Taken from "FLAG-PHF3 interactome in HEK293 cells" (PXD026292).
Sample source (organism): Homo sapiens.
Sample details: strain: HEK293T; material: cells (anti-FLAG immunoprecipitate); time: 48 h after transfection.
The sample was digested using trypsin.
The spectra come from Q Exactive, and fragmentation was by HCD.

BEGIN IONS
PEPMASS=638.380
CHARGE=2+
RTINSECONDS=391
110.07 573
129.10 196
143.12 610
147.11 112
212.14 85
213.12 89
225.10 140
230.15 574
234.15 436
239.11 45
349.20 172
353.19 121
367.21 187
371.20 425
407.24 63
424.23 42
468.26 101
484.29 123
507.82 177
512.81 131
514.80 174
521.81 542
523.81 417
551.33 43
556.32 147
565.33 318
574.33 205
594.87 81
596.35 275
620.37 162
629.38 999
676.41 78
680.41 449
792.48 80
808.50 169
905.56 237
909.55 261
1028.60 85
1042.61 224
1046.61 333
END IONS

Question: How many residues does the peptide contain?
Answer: The peptide has 11 residues.

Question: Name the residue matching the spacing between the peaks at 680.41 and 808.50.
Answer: The interval measures 128.09 and matches lysine (K), residue mass 128.09.

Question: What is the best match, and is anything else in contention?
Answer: SK[Methyl]HTKPVIHSK
Certainty: very likely

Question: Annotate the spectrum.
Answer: 110.07 is imm H, 129.10 is y1-H2O, 147.11 is y1, 212.14 is b2-H2O, 213.12 is b2-NH3, 225.10 is HS internal, 230.15 is b2, 234.15 is y2, 239.11 is HT internal, 349.20 is b3-H2O, 353.19 is y3-H2O, 367.21 is b3, 371.20 is y3, 468.26 is b4, 484.29 is y4, 512.81 is b9-H2O 2+, 514.80 is y9-H2O 2+, 521.81 is b9 2+, 523.81 is y9 2+, 556.32 is b10-H2O 2+, 565.33 is b10 2+, 594.87 is y10 2+, 596.35 is b5, 629.38 is prec-H2O 2+, 680.41 is y6, 792.48 is b7, 808.50 is y7, 905.56 is b8, 909.55 is y8, 1028.60 is y9-H2O, 1042.61 is b9, 1046.61 is y9

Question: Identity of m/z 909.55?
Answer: The ion at m/z 909.55 is y8, corresponding to the last 8 residues (TKPVIHSK), charge 1+.